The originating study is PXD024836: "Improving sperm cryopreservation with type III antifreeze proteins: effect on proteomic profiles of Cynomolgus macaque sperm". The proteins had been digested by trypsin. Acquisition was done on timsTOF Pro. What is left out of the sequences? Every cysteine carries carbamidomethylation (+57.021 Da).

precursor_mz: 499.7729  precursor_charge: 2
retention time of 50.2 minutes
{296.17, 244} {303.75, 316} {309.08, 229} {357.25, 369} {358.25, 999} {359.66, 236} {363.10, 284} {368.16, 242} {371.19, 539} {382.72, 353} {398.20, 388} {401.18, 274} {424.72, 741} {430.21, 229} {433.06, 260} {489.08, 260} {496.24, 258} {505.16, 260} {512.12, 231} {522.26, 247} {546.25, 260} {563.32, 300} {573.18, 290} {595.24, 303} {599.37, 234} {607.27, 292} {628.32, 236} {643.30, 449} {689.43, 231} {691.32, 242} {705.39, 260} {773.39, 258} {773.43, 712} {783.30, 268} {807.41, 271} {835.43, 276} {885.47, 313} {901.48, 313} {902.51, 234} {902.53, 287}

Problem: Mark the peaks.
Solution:
773.43 y7
357.25 y3
901.48 y8
835.43 b8-NH3
496.24 b5-NH3
599.37 y5

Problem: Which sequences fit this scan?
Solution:
- PQSSLEPLK [very likely, 95%]

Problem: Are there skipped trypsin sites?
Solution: The peptide contains none.

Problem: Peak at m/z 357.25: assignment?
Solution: For m/z 357.25, the assignment is y3: the last 3 residues (PLK), charge 1+.

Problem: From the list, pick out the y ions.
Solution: y3, y5, y7 and y8.